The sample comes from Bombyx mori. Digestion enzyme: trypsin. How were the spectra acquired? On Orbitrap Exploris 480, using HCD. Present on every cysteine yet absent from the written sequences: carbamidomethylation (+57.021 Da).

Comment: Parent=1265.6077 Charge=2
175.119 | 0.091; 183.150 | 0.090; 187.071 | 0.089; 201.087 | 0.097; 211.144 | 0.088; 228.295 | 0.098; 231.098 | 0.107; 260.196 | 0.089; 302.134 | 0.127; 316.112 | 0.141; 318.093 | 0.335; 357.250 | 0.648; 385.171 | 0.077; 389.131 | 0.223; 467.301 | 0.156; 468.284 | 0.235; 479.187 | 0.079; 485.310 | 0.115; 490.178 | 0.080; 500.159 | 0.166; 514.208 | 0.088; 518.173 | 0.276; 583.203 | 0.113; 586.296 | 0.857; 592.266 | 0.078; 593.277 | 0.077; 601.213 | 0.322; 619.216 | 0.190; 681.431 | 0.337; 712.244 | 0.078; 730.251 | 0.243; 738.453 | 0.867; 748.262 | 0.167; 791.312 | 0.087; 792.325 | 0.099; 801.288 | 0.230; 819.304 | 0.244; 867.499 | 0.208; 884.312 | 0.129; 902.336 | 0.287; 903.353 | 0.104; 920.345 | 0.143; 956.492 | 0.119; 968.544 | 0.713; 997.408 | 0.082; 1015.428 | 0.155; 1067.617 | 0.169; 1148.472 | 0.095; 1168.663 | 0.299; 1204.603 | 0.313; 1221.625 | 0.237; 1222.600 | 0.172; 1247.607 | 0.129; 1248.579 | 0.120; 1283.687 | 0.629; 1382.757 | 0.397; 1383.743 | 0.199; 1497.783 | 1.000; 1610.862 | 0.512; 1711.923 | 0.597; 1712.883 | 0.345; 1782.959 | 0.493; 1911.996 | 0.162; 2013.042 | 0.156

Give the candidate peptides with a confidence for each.
SDDAETEATLDVDTVTEGPVQPIK
Probability correct: 0.99
Other contenders: none in contention

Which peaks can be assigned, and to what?
260.196 = y2 | 357.250 = y3 | 485.310 = y4 | 681.431 = y6 | 738.453 = y7 | 867.499 = y8 | 968.544 = y9 | 1067.617 = y10 | 1168.663 = y11 | 1283.687 = y12 | 1382.757 = y13 | 1497.783 = y14 | 1610.862 = y15 | 1711.923 = y16 | 1782.959 = y17 | 1911.996 = y18 | 956.492 = y18++ | 2013.042 = y19 | 318.093 = b3 | 389.131 = b4 | 518.173 = b5 | 619.216 = b6 | 748.262 = b7 | 819.304 = b8 | 920.345 = b9 | 1148.472 = b11 | 467.301 = y4-H2O | 468.284 = y4-NH3 | 500.159 = b5-H2O | 601.213 = b6-H2O | 730.251 = b7-H2O | 801.288 = b8-H2O | 902.336 = b9-H2O | 1015.428 = b10-H2O | 490.178 = a5 | 791.312 = a8 | 183.150 = int. PI-CO | 187.071 = int. DA | 201.087 = int. AE | 211.144 = int. PI | 231.098 = int. ET | 302.134 = int. AET | 385.171 = int. TEGP

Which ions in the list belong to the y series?
y2, y3, y4, y6, y7, y8, y9, y10, y11, y12, y13, y14, y15, y16, y17, y18 and y19.

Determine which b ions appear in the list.
b3, b4, b5, b6, b7, b8, b9 and b11.

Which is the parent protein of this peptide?
Inter-alpha-trypsin inhibitor heavy chain H4-like (A0A8R2HM57), residues 36 to 59 (other genes whose proteins hold it: 3).

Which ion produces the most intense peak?
m/z: 1497.783 | Ion: y14 | Description: the last 14 residues (DVDTVTEGPVQPIK), charge 1+